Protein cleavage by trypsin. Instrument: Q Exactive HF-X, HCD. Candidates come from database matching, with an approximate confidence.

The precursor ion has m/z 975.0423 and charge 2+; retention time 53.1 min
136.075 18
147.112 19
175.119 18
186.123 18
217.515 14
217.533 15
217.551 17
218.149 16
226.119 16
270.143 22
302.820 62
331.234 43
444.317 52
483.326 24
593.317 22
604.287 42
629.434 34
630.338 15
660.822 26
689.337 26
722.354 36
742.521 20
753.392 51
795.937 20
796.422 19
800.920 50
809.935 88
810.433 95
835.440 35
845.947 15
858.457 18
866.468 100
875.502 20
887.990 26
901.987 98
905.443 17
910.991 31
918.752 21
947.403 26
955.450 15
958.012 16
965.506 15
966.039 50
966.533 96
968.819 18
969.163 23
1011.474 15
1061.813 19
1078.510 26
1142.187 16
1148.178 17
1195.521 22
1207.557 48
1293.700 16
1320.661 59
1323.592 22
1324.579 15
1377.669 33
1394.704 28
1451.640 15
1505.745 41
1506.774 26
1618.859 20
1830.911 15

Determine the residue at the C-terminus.
Lysine, K.

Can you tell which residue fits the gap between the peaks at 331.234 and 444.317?
The gap equals 113.083 and corresponds to leucine or isoleucine (L/I), which has a residue mass of 113.084.

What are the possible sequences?
1) AERVHELNEEIGKLLAK 99%

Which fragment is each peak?
y1	147.11
int(GK)	186.12
y2	218.15
y3	331.23
y4	444.32
b5	593.32
b10 2+	604.29
y6	629.43
b11 2+	660.82
b12 2+	689.34
b6	722.35
y7	742.52
b13 2+	753.39
b14-H2O 2+	800.92
b14 2+	809.94
b14 2+ isotope	810.43
b7	835.44
b15 2+	866.47
b16 2+	901.99
p-H2O 2+	966.04
p-NH3 2+	966.53
b9	1078.51
b10	1207.56
b11	1320.66
b12	1377.67
b13	1505.75
b14	1618.86

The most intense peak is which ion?
m/z 866.468, ion b15 2+, the first 15 residues (AERVHELNEEIGKLL), charge 2+.

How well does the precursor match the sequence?
The calculated m/z equals 975.0444; accordingly, the error equals -2.1 ppm.